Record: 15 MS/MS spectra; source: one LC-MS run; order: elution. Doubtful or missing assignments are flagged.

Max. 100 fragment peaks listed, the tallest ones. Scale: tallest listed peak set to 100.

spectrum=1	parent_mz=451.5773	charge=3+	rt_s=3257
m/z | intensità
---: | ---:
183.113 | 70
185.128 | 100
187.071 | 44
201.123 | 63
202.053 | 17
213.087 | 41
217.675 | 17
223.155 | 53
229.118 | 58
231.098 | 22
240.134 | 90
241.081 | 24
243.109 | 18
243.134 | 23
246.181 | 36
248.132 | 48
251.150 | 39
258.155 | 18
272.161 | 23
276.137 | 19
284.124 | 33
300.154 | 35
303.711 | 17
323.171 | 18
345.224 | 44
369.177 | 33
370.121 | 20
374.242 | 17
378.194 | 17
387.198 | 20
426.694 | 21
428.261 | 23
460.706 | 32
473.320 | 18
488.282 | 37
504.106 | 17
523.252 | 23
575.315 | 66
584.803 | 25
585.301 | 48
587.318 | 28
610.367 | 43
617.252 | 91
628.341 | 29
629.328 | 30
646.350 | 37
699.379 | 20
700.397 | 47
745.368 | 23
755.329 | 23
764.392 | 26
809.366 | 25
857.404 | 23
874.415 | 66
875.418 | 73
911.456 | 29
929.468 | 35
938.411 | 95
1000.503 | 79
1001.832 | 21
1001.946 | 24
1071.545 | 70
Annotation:
y2: 246.18
y4: 374.24
y5: 488.28
y6: 575.32
y7: 646.35
y10: 929.47
y11: 1000.50
y12: 1071.55
y13++: 584.80
b2: 185.13
y7-H2O: 628.34
y7-NH3: 629.33
y8-H2O: 699.38
y10-H2O: 911.46
int(APA): 240.13
int(NGA): 243.11
int(AET(-h2o)): 284.12
int(PAAE): 369.18
int(PAAET(-h2o)A): 523.25
Candidate: IAPAAET(-h2o)AASNGAVK (confidence 55%); else IAPAAE(-h2o)TAASNGAVK (confidence 30%)
From protein: Phosphate-binding protein (CT0895, Q8KDZ9) | Species: Chlorobaculum tepidum

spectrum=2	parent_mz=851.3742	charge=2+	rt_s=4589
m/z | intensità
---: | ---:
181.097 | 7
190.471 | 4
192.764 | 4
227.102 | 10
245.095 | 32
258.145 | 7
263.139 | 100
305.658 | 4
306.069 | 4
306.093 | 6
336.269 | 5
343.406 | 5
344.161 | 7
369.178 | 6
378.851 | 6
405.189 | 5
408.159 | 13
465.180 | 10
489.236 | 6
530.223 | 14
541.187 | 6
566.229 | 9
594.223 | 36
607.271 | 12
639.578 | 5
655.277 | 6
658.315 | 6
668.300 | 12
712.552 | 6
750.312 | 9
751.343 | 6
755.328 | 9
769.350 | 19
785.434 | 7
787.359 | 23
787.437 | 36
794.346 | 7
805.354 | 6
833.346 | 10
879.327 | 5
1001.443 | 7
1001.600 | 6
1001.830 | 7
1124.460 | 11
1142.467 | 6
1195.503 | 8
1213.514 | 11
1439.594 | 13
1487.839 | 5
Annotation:
y2: 263.14
y4: 489.24
b6: 668.30
b7: 755.33
b12: 1142.47
b13: 1213.51
b15: 1439.59
b8-H2O: 794.35
b12-H2O: 1124.46
b13-H2O: 1195.50
Candidate: TDQSVHSGGEGSAPEPF (confidence 85%)
Molecular formula: C71H104N20O29 | Theoretical neutral mass: 1700.7278 Da | Precursor error: +3.5 ppm | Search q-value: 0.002 | From protein: Osmotically inducible protein C (CT0949, Q8KDU5) | Species: Chlorobaculum tepidum

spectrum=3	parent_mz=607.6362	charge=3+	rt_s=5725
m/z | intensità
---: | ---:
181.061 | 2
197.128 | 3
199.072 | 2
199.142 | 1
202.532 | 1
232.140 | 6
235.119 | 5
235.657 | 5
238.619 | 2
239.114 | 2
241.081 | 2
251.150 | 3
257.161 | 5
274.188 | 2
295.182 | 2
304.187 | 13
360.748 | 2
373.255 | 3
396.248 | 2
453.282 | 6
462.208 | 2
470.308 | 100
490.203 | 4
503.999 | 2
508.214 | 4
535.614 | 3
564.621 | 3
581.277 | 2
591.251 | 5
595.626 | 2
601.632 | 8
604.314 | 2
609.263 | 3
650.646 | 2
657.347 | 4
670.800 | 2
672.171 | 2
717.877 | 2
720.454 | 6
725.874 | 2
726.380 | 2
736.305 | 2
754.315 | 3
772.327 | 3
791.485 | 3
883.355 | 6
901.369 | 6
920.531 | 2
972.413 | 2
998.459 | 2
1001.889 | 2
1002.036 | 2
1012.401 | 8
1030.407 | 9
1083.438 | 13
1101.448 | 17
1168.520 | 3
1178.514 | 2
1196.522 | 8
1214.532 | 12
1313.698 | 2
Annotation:
y2: 274.19
y3: 373.26
y4: 470.31
y4++: 235.66
y5++: 304.19
y6: 720.45
y7: 791.49
y7++: 396.25
y8: 920.53
y11++: 657.35
y12++: 725.87
y14+++: 535.61
y15+++: 564.62
b5: 508.21
b6: 609.26
b7: 772.33
b8: 901.37
b9: 1030.41
b10: 1101.45
b11: 1214.53
y2-NH3: 257.16
y4-NH3: 453.28
b2-H2O: 199.07
b5-H2O: 490.20
b6-H2O: 591.25
b7-H2O: 754.32
b8-H2O: 883.36
b9-H2O: 1012.40
b10-H2O: 1083.44
b11-H2O: 1196.52
parent-H2O+++: 601.63
int(PV): 197.13
int(VV): 199.14
int(PH): 235.12
int(HT): 239.11
int(LH): 251.15
y12++ iso1: 726.38
Candidate: ESGPHTYEEALHPVVR (confidence 99%)
Molecular formula: C80H121N23O26 | Theoretical neutral mass: 1819.8853 Da | Precursor error: +0.8 ppm | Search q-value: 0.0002 | From protein: Sulfite reductase, dissimilatory-type, beta subunit (dsrB-1, Q8KE39) | Species: Chlorobaculum tepidum

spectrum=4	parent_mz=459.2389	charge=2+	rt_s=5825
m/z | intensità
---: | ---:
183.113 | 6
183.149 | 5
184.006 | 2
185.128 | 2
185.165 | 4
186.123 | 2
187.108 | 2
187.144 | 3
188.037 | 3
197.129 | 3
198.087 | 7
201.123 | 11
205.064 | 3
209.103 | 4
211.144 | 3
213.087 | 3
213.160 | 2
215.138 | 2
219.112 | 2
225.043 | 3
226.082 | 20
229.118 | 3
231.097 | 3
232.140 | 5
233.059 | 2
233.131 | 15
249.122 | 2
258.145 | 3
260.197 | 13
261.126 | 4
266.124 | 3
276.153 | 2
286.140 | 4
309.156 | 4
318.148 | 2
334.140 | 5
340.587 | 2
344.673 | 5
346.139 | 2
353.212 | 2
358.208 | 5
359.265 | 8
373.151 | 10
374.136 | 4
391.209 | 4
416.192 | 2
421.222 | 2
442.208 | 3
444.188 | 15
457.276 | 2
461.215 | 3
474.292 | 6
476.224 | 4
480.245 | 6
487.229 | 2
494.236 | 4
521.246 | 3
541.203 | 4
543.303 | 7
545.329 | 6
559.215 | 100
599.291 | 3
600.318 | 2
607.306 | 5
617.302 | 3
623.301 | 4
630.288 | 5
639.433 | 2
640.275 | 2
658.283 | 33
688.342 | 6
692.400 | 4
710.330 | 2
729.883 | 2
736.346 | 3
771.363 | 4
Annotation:
y2: 260.20
y3: 359.27
y4: 474.29
y5: 545.33
y6: 692.40
b2: 226.08
b3: 373.15
b4: 444.19
b5: 559.22
b6: 658.28
b7: 771.36
b5-H2O: 541.20
b6-H2O: 640.28
a2: 198.09
a4: 416.19
a6: 630.29
int(VL-CO): 185.17
int(VL): 213.16
int(FA): 219.11
int(ADV): 286.14
int(FAD): 334.14
Candidate: QD(-h2o)FADVLK (confidence 90%)
Molecular formula: C42H64N10O13 | Theoretical neutral mass: 916.4654 Da | Precursor error: -2.4 ppm | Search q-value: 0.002 | From protein: Methylthioribose-1-phosphate isomerase (mtnA, Q8KBH1) | Species: Chlorobaculum tepidum

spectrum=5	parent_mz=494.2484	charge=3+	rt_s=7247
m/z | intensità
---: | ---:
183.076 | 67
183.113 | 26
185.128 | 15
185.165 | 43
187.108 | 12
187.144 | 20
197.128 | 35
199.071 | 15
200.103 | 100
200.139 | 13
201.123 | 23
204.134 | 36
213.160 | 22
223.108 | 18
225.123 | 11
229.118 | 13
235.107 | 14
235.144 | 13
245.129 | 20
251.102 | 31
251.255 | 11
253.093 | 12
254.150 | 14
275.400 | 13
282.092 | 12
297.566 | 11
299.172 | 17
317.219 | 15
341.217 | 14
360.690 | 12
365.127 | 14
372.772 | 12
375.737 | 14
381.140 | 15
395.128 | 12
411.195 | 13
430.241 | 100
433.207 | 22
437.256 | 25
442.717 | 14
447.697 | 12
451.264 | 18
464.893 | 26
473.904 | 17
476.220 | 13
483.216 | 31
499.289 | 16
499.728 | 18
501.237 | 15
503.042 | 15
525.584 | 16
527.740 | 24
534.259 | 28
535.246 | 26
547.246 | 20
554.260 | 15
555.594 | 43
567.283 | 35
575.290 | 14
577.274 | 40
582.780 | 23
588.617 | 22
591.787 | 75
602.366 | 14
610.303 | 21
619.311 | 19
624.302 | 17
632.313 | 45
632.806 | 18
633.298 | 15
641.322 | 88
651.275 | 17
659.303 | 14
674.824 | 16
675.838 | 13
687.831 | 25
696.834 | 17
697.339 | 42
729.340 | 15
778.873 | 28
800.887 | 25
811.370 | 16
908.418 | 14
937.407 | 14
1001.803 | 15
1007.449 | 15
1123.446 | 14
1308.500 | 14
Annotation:
y2: 204.13
y3: 317.22
y9++: 499.73
y10++: 535.25
y11++: 591.79
y12++: 641.32
b2: 200.10
b3: 299.17
y2-NH3: 187.11
y5-NH3: 499.29
y11-H2O++: 582.78
y12-H2O++: 632.31
y12-NH3++: 632.81
y13-NH3++: 696.83
b2-NH3: 183.08
int(QVL): 341.22
Candidate: AQVLADTLDQAIGK with a calcium ion in place of two protons (+37.947 Da); the site is not settled (confidence 40%)

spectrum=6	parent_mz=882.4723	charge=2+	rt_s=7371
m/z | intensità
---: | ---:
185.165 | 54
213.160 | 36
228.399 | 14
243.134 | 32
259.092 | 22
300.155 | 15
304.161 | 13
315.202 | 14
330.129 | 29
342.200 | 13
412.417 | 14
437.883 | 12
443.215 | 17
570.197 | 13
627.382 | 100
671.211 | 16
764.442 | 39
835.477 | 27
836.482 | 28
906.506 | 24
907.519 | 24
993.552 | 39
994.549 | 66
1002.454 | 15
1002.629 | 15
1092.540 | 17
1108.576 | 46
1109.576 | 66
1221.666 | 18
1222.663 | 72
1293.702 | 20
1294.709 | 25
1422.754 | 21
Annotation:
y2: 304.16
y5: 627.38
y6: 764.44
y7: 835.48
y8: 906.51
y9: 993.55
y10: 1108.58
y11: 1221.67
b2: 213.16
b3: 342.20
a2: 185.17
int(LE): 243.13
int(EE): 259.09
int(ALD): 300.16
int(EEA): 330.13
int(LEEA): 443.22
y7 iso1: 836.48
y9 iso1: 994.55
y10 iso1: 1109.58
y11 iso1: 1222.66
Candidate: VLEEALDSAAHPLLER at M+1 (confidence 99%)
Molecular formula: C77H127N21O26 | Theoretical neutral mass: 1761.9261 Da | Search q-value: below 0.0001 | From protein: Polyphosphate kinase 2 (ppk2, O68984) | Species: Chlorobaculum tepidum

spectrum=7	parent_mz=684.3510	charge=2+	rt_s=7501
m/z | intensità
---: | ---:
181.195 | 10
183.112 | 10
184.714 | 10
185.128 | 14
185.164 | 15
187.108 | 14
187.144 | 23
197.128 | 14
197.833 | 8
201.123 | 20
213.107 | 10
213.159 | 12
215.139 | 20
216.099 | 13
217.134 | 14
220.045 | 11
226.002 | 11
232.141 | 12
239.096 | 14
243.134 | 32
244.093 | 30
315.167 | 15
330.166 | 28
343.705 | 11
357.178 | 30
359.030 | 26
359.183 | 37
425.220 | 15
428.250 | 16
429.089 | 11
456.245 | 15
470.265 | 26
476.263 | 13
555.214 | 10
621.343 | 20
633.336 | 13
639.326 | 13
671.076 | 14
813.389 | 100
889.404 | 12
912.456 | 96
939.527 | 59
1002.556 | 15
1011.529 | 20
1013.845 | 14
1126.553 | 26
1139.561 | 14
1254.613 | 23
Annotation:
y3: 476.26
y4: 639.33
y6: 813.39
y7: 912.46
y8: 1011.53
y9: 1126.55
y11: 1254.61
b4: 357.18
b5: 456.25
y2-H2O: 359.18
a5: 428.25
int(GAD): 244.09
Candidate: IGADVVSSYVW(ox)R (confidence 70%)

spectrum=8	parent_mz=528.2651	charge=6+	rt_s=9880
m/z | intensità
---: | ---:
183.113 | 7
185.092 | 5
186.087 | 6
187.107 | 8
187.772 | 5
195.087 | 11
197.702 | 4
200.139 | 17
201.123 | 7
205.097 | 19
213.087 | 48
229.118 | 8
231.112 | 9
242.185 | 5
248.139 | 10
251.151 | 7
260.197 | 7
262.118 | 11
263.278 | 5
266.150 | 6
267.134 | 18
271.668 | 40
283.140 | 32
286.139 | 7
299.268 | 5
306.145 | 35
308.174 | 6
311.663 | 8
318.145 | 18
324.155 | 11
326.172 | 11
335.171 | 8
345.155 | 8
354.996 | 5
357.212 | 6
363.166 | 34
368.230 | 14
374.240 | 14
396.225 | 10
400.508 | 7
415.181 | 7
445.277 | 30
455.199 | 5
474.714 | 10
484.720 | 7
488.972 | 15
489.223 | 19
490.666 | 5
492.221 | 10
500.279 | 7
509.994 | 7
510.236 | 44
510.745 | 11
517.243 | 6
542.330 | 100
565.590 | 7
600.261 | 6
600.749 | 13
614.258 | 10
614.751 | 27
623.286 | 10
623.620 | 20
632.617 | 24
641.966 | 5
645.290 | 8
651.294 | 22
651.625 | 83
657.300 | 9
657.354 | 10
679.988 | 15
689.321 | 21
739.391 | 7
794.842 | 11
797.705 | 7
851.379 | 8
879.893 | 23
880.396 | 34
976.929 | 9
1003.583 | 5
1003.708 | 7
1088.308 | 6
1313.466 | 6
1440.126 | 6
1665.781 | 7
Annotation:
y2: 260.20
y3: 374.24
y4: 445.28
y5: 542.33
y5++: 271.67
y6: 657.35
b18+++: 657.30
y2-H2O: 242.19
y3-NH3: 357.21
y7-NH3: 739.39
b11-H2O++: 614.26
b11-NH3++: 614.75
b14-NH3++: 794.84
b15-NH3++: 851.38
b16-NH3++: 879.89
b18-NH3++: 976.93
a2: 248.14
int(PAN): 283.14
int(LGH): 308.17
int(LPD): 326.17
int(PANL): 396.23
b16-NH3++ iso1: 880.40
Candidate: QFGQHNDHSGHVFNLGHGILPDVDPANLK at M+1 (confidence 55%)

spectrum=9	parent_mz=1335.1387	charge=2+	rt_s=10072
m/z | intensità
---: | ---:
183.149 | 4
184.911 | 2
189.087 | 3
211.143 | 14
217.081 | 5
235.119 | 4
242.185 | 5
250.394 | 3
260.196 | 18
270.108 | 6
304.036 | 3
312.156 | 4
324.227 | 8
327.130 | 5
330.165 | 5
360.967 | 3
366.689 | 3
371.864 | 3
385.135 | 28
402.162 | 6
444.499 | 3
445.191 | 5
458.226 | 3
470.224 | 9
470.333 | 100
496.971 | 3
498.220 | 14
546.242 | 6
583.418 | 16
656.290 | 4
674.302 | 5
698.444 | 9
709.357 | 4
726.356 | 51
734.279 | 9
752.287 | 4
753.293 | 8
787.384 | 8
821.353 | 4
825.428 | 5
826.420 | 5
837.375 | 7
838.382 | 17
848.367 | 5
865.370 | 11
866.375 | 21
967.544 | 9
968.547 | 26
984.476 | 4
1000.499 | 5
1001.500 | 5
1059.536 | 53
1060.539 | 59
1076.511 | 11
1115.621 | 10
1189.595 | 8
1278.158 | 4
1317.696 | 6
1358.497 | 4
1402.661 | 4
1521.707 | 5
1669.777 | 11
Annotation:
y5: 726.36
y6: 825.43
y8: 1059.54
y12: 1521.71
b2: 217.08
b3: 330.17
b4: 445.19
b5: 546.24
b6: 674.30
b7: 787.38
b9: 1000.50
b3-H2O: 312.16
b6-H2O: 656.29
a2: 189.09
int(LDTQ): 458.23
b9 iso1: 1001.50
y8 iso1: 1060.54
Candidate: DTLDTQLNVFAEFDPHVPQYYR at M+1 (confidence 99%)
Molecular formula: C122H174N30O38 | Theoretical neutral mass: 2667.2605 Da | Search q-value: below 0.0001 | From protein: Carbohydrate kinase, PfkB family (CT0976, Q8KDR9) | Species: Chlorobaculum tepidum

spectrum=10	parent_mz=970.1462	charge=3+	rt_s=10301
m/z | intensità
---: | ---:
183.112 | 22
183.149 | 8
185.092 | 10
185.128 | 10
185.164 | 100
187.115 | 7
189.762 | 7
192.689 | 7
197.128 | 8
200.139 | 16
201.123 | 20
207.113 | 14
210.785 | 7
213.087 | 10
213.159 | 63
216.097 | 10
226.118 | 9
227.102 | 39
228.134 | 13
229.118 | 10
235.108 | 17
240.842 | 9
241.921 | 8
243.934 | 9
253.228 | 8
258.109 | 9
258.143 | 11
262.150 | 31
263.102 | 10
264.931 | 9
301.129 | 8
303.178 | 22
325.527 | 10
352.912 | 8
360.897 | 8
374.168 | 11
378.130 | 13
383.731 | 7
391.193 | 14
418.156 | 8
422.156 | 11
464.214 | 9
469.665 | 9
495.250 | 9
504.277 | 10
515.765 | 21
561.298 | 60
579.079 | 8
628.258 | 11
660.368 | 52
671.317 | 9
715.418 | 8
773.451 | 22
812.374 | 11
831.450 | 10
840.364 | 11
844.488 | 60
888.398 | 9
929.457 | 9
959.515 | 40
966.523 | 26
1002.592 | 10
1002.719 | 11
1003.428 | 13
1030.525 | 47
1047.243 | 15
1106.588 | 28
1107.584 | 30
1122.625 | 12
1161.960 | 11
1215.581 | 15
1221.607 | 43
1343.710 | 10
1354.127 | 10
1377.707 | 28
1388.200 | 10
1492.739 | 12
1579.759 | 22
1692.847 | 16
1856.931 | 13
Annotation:
y2: 262.15
y3: 391.19
y4: 504.28
y5: 561.30
y6: 660.37
y7: 773.45
y8: 844.49
y9: 959.52
y10: 1106.59
y11: 1221.61
y13: 1377.71
y14: 1492.74
y15: 1579.76
y16: 1692.85
b2: 213.16
b10: 1215.58
y3-NH3: 374.17
a2: 185.16
int(LS-H2O): 183.11
int(AI): 185.13
int(LS): 201.12
int(ID): 229.12
int(DF-CO): 235.11
int(DF): 263.10
int(HY): 301.13
int(DFD): 378.13
y10 iso1: 1107.58
Candidate: LVIDNMTQHYLSN(deam)GVDFDAIVGIESR at M+1 (confidence 90%)
Molecular formula: C127H199N33O43S | Theoretical neutral mass: 2906.4120 Da | From protein: Adenine phosphoribosyltransferase (apt, Q8KFM9) | Species: Chlorobaculum tepidum

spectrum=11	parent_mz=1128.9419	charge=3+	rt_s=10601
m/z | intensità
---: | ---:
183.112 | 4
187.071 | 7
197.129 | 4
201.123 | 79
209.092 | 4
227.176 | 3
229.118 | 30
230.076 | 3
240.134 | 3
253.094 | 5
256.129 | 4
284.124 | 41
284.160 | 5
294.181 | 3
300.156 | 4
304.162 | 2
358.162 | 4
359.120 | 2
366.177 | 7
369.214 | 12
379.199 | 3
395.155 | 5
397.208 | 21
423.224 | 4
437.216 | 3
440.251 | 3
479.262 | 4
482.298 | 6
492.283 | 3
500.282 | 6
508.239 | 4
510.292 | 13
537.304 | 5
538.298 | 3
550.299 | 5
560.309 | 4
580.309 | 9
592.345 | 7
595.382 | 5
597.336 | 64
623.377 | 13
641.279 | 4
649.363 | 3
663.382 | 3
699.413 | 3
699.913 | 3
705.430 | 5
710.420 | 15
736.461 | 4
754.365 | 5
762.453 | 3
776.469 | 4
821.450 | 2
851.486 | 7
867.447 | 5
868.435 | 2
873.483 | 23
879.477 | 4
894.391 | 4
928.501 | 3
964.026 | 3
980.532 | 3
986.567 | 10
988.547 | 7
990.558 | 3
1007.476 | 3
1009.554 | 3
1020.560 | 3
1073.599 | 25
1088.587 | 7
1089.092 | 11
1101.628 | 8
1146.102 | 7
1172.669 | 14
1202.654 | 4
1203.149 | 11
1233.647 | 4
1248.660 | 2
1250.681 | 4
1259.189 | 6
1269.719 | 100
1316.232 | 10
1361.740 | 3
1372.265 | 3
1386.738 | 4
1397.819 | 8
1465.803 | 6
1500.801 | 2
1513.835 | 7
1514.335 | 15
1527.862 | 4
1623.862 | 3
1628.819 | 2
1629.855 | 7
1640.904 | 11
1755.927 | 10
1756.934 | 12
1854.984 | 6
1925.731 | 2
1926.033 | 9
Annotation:
y2: 304.16
y4: 500.28
y5: 597.34
y6: 710.42
y7: 873.48
y8: 986.57
y9: 1073.60
y9++: 537.30
y10: 1172.67
y11: 1269.72
y12: 1397.82
y12++: 699.41
y14: 1640.90
y15: 1755.93
y16: 1854.98
y17: 1926.03
y19++: 1088.59
y20++: 1146.10
y21++: 1202.65
y22++: 1259.19
y24++: 1372.27
y27++: 1513.84
y27+++: 1009.55
b2: 229.12
b3: 358.16
b6: 641.28
b7: 754.37
b8: 867.45
b9: 980.53
y5-NH3: 580.31
y14-NH3: 1623.86
y22-NH3++: 1250.68
a2: 201.12
int(GE): 187.07
int(PV): 197.13
int(IL): 227.18
int(DN): 230.08
int(DH): 253.09
int(EPG): 284.12
int(PVS): 284.16
int(PPV): 294.18
int(GEI): 300.16
int(DNE): 359.12
int(IDH): 366.18
int(IEPG): 397.21
int(PPVE): 423.22
int(DHLA): 437.22
int(LIDH): 479.26
int(PGEIL): 510.29
int(PVSLY): 560.31
int(PGEILL): 623.38
y12++ iso1: 699.91
y19++ iso1: 1089.09
y21++ iso1: 1203.15
y27++ iso1: 1514.34
y15 iso1: 1756.93
Candidate: DIEPGEILLIDHLAVDNEKPVSLYLPPVER at M+1 (confidence 99%)
Molecular formula: C154H247N37O48 | Theoretical neutral mass: 3382.8024 Da | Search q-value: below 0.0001 | From protein: Amidophosphoribosyltransferase (purF, Q8KFL3) | Species: Chlorobaculum tepidum

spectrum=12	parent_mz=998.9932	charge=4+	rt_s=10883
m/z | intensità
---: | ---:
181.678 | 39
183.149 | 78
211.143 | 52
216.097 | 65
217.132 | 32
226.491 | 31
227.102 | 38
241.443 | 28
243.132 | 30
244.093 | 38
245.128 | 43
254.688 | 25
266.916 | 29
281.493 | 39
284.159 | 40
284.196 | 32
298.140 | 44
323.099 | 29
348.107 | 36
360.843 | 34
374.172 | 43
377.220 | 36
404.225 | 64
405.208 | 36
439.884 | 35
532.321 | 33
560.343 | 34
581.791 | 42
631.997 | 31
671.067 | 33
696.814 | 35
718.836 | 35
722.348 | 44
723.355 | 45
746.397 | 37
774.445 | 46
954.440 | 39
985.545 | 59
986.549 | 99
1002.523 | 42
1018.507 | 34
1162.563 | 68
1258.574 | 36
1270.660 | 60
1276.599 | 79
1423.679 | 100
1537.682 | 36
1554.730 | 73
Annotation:
y3: 404.23
y4: 532.32
y6: 774.45
y8: 1018.51
y10: 1162.56
y10++: 581.79
y12: 1423.68
y13: 1554.73
b2: 245.13
b3: 374.17
b11: 1276.60
y13-NH3: 1537.68
b11-H2O: 1258.57
a2: 217.13
int(ILG): 284.20
int(PEA): 298.14
Candidate: FPEAQELM(ox)DKADSILGFSITNIMFNGSEDELKQTR at M+2 (confidence 80%); else FPEAQELMDKADSILGFSITNIM(ox)FNGSEDELKQTR at M+2 (confidence 5%)
From protein: Malonyl CoA-acyl carrier protein transacylase (fabD, Q8KAP1) | Species: Chlorobaculum tepidum

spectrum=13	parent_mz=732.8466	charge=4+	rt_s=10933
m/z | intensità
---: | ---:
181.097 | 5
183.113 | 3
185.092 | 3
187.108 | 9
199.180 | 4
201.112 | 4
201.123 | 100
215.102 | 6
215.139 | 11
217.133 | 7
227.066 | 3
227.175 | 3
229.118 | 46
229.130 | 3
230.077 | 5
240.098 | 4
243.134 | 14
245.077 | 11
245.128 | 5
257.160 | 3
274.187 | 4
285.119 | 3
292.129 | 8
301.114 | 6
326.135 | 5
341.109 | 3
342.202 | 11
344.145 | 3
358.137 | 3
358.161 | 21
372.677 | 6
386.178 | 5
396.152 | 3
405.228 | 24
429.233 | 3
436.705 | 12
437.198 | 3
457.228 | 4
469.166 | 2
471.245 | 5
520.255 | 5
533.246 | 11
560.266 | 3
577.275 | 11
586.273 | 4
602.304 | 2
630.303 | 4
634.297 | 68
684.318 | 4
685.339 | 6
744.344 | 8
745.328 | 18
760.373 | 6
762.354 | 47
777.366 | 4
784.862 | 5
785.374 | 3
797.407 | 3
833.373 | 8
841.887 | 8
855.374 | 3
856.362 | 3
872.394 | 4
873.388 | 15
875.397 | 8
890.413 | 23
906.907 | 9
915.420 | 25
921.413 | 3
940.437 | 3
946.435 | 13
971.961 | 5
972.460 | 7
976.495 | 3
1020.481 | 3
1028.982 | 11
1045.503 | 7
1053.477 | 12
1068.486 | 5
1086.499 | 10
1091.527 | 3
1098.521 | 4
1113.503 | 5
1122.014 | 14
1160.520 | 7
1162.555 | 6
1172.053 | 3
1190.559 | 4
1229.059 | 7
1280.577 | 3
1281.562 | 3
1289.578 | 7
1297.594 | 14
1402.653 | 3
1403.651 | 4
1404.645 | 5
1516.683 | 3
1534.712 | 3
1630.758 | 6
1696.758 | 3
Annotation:
y2: 274.19
y3: 405.23
y4: 520.26
y5: 577.28
y6: 634.30
y7: 762.35
y8: 890.41
y9: 1053.48
y11: 1297.59
y13++: 784.86
y14++: 841.89
y15++: 915.42
y16++: 971.96
y17++: 1028.98
y18++: 1086.50
y19++: 1122.01
y21++: 1229.06
b2: 229.12
b3: 342.20
b4: 471.25
b5: 586.27
b6: 685.34
b10: 1098.52
b14: 1630.76
y2-NH3: 257.16
y7-H2O: 744.34
y7-NH3: 745.33
y7-H2O++: 372.68
y8-H2O: 872.39
y8-NH3: 873.39
y8-H2O++: 436.71
y8-NH3++: 437.20
y11-NH3: 1280.58
y14-NH3++: 833.37
y15-NH3++: 906.91
y17-NH3++: 1020.48
y19-NH3++: 1113.50
y20-H2O++: 1162.56
a2: 201.12
int(DV-CO): 187.11
int(IL-CO): 199.18
int(DV): 215.10
int(LE-CO): 215.14
int(PF-CO): 217.13
int(ED-H2O): 227.07
int(IL): 227.18
int(DN): 230.08
int(LE): 243.13
int(ED): 245.08
int(PF): 245.13
int(YQ): 292.13
int(ADN): 301.11
int(EDV-H2O): 326.14
int(EDV): 344.15
int(QGGD): 358.14
int(LED): 358.16
int(NRD): 386.18
int(LEDV): 457.23
int(FNRD): 533.25
y16++ iso1: 972.46
Candidate: DILEDVADNLFNRDPFYQQGGDMVR at M+1 (confidence 99%)
Molecular formula: C127H191N35O43S | Theoretical neutral mass: 2926.3556 Da | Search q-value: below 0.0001 | From protein: Sulfur oxidation protein SoxB (soxB, Q8KDM5) | Species: Chlorobaculum tepidum

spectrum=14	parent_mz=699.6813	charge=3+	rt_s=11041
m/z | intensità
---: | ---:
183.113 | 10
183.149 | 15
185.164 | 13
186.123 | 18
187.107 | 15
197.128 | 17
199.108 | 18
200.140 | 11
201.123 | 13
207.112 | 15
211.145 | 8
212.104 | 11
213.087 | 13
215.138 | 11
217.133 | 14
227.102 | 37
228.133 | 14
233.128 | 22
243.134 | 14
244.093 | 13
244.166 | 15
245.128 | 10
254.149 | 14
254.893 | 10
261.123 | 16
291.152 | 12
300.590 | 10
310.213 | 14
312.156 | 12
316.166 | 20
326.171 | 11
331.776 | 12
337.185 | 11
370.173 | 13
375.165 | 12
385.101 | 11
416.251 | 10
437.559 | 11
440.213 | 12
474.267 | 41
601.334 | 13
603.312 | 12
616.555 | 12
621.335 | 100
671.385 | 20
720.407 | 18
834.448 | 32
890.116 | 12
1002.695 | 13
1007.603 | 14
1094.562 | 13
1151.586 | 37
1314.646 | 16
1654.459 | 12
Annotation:
y4: 474.27
y5: 621.34
y6: 720.41
y7: 834.45
y9: 1094.56
y10: 1151.59
y11: 1314.65
b2: 187.11
b3-H2O: 316.17
int(PYN): 375.17
Candidate: VSFFGPFYGPYNVFALDR at M+1 (confidence 90%)
Molecular formula: C104H138N22O25 | Theoretical neutral mass: 2095.0203 Da | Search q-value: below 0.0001 | From protein: Outer membrane lipoprotein Blc (blc, Q8KBG4) | Species: Chlorobaculum tepidum

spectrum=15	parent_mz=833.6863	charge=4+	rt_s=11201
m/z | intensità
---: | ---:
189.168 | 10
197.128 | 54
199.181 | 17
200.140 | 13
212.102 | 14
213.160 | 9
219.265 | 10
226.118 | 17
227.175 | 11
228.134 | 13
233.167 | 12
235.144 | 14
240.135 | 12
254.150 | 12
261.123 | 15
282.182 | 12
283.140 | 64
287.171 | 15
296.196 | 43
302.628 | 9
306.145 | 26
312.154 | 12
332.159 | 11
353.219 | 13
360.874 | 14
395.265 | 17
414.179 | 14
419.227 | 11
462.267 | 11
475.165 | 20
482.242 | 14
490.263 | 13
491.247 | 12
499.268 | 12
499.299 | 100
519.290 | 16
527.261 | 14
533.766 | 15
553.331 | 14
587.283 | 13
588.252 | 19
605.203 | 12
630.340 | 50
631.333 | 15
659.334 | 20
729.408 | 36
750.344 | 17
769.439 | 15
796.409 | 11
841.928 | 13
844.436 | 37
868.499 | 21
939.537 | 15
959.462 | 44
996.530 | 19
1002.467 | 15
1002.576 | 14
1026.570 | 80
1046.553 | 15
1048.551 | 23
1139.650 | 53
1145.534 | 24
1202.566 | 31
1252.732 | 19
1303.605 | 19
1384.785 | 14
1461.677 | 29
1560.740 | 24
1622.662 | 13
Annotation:
y4: 499.30
y5: 630.34
y6: 729.41
y7: 844.44
y8: 959.46
y9: 1145.53
y10: 1202.57
y11: 1303.61
y13: 1461.68
y14: 1560.74
b3: 306.15
b4: 419.23
b5: 490.26
b10: 1048.55
b6-NH3: 587.28
b7-NH3: 750.34
int(GVP): 254.15
int(PAL): 282.18
int(VPV): 296.20
int(YPA): 332.16
int(GVPV): 353.22
int(PALI): 395.27
int(PALIAS): 553.33
Candidate: SAFLANYPALIASGVPVVVGTTGWDDVMPQVR at M+1 (confidence 90%)
Molecular formula: C152H236N38O44S | Theoretical neutral mass: 3329.7118 Da | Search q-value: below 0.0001 | From protein: 4-hydroxy-tetrahydrodipicolinate reductase (dapB, Q8KBD8) | Species: Chlorobaculum tepidum

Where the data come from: organism=Chlorobaculum tepidum TLS. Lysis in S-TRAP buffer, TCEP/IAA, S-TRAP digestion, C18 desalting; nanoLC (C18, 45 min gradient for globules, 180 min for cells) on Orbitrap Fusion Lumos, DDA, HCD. The sample: material: whole cell lysate; time: 20 hours post incubation. Peptides were produced with trypsin as the protease. The spectra were recorded with HCD fragmentation.